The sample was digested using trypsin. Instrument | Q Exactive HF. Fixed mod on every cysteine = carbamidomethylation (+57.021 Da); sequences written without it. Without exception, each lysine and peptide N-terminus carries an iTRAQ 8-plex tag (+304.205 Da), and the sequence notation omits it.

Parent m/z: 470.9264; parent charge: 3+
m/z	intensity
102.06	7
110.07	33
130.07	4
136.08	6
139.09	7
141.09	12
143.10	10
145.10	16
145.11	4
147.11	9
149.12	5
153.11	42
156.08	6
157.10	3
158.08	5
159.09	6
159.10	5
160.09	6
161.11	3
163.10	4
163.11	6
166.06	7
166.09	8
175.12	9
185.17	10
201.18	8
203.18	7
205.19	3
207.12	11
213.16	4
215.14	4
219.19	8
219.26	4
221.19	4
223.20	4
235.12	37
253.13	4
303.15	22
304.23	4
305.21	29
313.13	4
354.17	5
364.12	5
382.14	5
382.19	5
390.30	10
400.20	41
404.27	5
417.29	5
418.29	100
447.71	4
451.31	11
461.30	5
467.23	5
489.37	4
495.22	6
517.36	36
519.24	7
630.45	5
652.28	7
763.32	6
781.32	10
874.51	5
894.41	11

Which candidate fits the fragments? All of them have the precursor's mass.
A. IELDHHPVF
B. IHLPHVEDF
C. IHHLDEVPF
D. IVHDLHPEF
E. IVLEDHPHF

Answer: E, IVLEDHPHF. Totals of matched b and y ions: 2 for A, 2 for B, 2 for C, 5 for D and 11 for E.

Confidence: near certain, 99%
Fragment assignments:
- y1, 166.09
- y2, 303.15
- y3, 400.20
- y5, 652.28
- y6, 781.32
- y7, 894.41
- y7^2+, 447.71
- b1, 418.29
- b2, 517.36
- b3, 630.45
- b5, 874.51
- y3-H2O, 382.19
- y4-H2O, 519.24
- y6-H2O, 763.32
- a1, 390.30
- a2, 489.37
- VL-CO internal, 185.17
- HP-CO internal, 207.12
- VL internal, 213.16
- HP internal, 235.12
- EDH-H2O internal, 364.12
- EDH internal, 382.14
- LEDH internal, 495.22
- imm. E, 102.06
- imm. H, 110.07